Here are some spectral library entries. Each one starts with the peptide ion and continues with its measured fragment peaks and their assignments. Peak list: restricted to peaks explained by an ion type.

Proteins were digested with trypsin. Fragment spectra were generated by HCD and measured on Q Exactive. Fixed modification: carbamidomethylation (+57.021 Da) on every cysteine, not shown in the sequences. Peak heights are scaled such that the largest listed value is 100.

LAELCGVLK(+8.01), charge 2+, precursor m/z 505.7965
102.056 -> 39 Imm-E / 133.044 -> 14 Imm-C(cam) / 137.117 -> 100 y1-H2O / 155.127 -> 50 y1 /
157.134 -> 73 a2 / 185.129 -> 85 b2 / 250.200 -> 9 y2-H2O / 268.212 -> 23 y2 /
314.169 -> 12 b3 / 317.129 -> 9 internal CGV / 424.300 -> 24 y4 / 584.334 -> 12 y5 /
697.412 -> 30 y6 / 826.452 -> 39 y7 / 897.489 -> 35 y8
Est. probability: 0.99

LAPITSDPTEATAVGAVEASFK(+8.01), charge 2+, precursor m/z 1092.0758
137.116 -> 6 y1-H2O / 183.150 -> 100 internal PI-CO / 185.128 -> 7 b2 / 211.145 -> 67 internal PI /
215.140 -> 6 internal IT / 282.180 -> 33 b3 / 294.180 -> 23 internal PIT-H2O / 302.195 -> 6 y2 /
304.113 -> 6 internal TSD / 312.192 -> 38 internal PIT / 367.269 -> 9 a4 / 389.230 -> 19 y3 /
395.264 -> 8 b4 / 460.265 -> 17 y4 / 478.303 -> 6 b5-H2O / 496.308 -> 8 b5 /
514.253 -> 95 internal PITSD / 571.269 -> 8 internal PTEATA / 589.307 -> 30 y5 / 816.438 -> 56 y8 /
915.499 -> 19 y9 / 986.534 -> 17 y10 / 991.498 -> 8 y20-NH3²⁺ / 1000.003 -> 24 y20²⁺ /
1000.510 -> 34 y20²⁺ isotope / 1087.574 -> 24 y11 / 1158.605 -> 24 y12 / 1485.773 -> 74 y15 /
1600.766 -> 9 y16
Est. probability: 0.99